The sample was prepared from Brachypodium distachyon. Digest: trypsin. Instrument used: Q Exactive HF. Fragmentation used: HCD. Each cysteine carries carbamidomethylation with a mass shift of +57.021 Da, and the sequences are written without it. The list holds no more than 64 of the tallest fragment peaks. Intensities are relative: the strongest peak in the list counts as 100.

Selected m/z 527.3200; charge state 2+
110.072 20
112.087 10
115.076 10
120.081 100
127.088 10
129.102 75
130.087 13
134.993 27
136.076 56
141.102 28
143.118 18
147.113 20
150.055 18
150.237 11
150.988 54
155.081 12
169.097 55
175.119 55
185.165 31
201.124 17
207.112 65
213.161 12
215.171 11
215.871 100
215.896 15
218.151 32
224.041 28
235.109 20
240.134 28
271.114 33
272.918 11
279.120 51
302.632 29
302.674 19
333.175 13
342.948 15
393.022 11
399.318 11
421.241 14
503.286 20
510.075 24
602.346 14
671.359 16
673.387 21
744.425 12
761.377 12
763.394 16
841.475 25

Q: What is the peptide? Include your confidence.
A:
  LVPAAVAVDAK, probability 99%

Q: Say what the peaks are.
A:
| m/z | ion |
|---|---|
| 147.11 | y1 |
| 218.15 | y2 |
| 333.18 | y3 |
| 503.29 | y5 |
| 602.35 | y6 |
| 673.39 | y7 |
| 744.43 | y8 |
| 841.48 | y9 |
| 421.24 | y9^2+ |
| 213.16 | b2 |
| 129.10 | y1-H2O |
| 130.09 | y1-NH3 |
| 201.12 | y2-NH3 |
| 185.17 | a2 |

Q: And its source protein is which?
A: GF14c1 protein (LOC100821125, I1I805), residues 116 to 126; number of other genes with the same peptide: 1.

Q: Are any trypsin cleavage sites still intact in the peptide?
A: Count: 0.